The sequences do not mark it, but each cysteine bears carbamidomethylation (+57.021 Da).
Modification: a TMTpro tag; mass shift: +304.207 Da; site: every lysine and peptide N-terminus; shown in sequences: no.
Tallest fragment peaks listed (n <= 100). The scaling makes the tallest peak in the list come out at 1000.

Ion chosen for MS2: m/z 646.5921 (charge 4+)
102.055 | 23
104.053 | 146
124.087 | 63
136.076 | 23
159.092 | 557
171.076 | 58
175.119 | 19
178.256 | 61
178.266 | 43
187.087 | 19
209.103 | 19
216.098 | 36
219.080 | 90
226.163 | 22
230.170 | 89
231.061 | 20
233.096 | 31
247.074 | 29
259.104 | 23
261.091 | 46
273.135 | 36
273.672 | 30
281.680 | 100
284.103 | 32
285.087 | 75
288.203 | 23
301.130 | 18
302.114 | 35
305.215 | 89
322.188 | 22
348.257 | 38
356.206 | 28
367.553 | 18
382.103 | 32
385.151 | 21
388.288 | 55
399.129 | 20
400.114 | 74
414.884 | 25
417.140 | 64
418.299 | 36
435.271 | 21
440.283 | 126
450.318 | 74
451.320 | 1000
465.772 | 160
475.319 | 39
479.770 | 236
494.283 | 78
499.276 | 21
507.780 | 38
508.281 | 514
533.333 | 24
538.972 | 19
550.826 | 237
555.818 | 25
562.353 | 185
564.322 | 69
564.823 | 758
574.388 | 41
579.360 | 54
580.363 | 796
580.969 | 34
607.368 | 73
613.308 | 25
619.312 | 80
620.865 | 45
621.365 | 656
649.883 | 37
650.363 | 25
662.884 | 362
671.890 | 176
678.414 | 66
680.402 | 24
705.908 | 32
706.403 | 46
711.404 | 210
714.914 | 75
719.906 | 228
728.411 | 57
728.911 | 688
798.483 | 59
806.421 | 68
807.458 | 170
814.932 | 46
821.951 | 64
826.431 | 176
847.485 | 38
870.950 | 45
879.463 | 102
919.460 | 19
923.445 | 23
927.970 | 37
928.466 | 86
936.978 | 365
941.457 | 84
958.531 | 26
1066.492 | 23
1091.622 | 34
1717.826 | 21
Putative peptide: no confident match
Observed mass: 2582.339 Da

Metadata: The sample comes from Mus musculus. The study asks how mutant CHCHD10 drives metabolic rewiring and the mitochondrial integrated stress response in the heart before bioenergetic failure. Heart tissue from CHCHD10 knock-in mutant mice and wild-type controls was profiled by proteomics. Proteolysis was carried out with trypsin. The mass spectrometer used was Orbitrap Fusion Lumos, with HCD as the fragmentation method.